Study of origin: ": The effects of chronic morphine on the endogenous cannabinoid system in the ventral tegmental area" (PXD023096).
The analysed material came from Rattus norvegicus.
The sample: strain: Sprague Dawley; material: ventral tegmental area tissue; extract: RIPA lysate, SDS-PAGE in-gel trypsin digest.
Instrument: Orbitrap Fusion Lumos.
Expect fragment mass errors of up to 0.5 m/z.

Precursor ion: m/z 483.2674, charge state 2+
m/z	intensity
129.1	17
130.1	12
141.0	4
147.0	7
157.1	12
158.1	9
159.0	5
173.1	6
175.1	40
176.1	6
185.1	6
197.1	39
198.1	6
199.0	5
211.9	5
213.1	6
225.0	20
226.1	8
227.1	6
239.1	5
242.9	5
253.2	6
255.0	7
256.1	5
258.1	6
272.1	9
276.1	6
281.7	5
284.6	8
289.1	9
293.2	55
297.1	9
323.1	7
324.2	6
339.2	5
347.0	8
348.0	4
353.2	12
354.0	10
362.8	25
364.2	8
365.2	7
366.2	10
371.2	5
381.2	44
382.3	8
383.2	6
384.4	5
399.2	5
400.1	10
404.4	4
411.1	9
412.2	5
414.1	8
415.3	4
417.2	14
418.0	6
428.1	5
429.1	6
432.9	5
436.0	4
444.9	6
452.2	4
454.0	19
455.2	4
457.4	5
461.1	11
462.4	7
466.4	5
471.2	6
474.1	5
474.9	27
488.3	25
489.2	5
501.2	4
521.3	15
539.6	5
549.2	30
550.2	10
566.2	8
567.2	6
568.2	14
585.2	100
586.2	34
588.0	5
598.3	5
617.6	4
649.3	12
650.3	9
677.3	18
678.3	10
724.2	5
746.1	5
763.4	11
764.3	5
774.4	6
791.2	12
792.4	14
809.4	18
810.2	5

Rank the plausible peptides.
(-nh3)-QLRPAQNR - confident, 99%

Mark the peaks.
157.1,y1-H2O+
175.1,y1+
197.1,a2+
225.0,b2+
272.1,y2-NH3+
289.1,y2+
293.2,y5++
353.2,a3+
364.2,b3-NH3+
381.2,b3+
382.3,b3+ M+1
399.2,y3-H2O+
400.1,y3-NH3+
417.2,y3+
471.2,y4-NH3+
488.3,y4+
489.2,y4+ M+1
521.3,a5+
549.2,b5+
550.2,b5+ M+1
568.2,y5-NH3+
585.2,y5+
586.2,y5+ M+1
649.3,a6+
677.3,b6+
678.3,b6+ M+1
763.4,a7+
774.4,b7-NH3+
791.2,b7+

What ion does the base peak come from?
m/z 585.2 = y5+; the last 5 residues (PAQNR), charge 1+.

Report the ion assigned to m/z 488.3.
m/z 488.3 is assigned as y4+, that is, the last 4 residues (AQNR), charge 1+.

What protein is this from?
Pyruvate carboxylase, mitochondrial (Pc, P52873), residues 489 to 496.

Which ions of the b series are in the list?
b2, b3, b5, b6 and b7.